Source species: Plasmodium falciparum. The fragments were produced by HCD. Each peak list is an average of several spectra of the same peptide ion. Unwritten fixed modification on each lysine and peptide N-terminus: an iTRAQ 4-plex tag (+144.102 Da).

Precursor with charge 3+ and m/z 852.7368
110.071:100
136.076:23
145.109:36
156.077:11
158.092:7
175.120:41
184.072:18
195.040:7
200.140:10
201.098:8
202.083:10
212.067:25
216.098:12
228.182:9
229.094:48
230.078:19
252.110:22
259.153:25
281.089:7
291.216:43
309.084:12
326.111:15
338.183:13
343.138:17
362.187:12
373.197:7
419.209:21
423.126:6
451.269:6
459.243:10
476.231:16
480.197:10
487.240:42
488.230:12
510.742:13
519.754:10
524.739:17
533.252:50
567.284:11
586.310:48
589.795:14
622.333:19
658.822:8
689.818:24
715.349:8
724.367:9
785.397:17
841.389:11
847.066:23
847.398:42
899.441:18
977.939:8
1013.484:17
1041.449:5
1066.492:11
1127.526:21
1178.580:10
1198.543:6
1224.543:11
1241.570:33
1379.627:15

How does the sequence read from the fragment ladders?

Since the precursor at m/z 852.7368 has charge 3+, its neutral mass is 2555.189 Da.

y ladder as read from the C-terminus, with water plus a proton (19.018) as the base:
y1 175.120: +156.102 = R
y2 338.183: +163.063 = Y
y3 451.269: +113.086 = L/I
y5 622.333: +171.064 = possibly G + N (order not shown)
y6 785.397: +163.064 = Y
y7 899.441: +114.044 = N
y8 1013.484: +114.043 = N
y9 1127.526: +114.042 = N
y10 1241.570: +114.044 = N
From the last y ion up to MH+: 1314.63 = a stretch that the mass alone does not identify

The b series goes from the N-terminus, and its starting value is a proton (1.007):
b1 259.153: +258.146 = N with the terminal +144.10
b2 373.197: +114.044 = N
b3 487.240: +114.043 = N
b4 586.310: +99.070 = V
b 1178.580: +592.270 = a stretch that the mass alone does not identify

The complement of y 1241.570 lies 137.05 from b 1178.580: H

Sequence with mass gaps: NNNV[592.270 Da]HNNNNY[171.064 Da]LYR. L stands for leucine or isoleucine, which have the same mass.

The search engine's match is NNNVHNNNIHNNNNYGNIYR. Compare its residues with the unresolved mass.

HNNNI weighs 592.272, for the gap of 592.270.
GN weighs 171.064, for the gap of 171.064.
Total: 2555.188 Da calculated, 2555.189 Da from the precursor.

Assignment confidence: 0.99
Peak annotations: 175.120 = y1, 338.183 = y2, 451.269 = y3, 622.333 = y5, 785.397 = y6, 899.441 = y7, 1013.484 = y8, 1127.526 = y9, 1241.570 = y10, 689.818 = y11++, 259.153 = b1, 373.197 = b2, 487.240 = b3, 586.310 = b4, 362.187 = b5++, 419.209 = b6++, 476.231 = b7++, 533.252 = b8++, 1178.580 = b9, 589.795 = b9++, 715.349 = b11++, 158.092 = y1-NH3, 1224.543 = y10-NH3, 524.739 = b8-NH3++, 459.243 = a3, 847.066 = parent-NH3+++, 201.098 = int NN-CO, 229.094 = int NN, 252.110 = int HN, 343.138 = int NNN, 480.197 = int HNNN, 110.071 = H immonium, 136.076 = Y immonium, 145.109 = tag ion, 847.398 = parent-NH3+++ isotope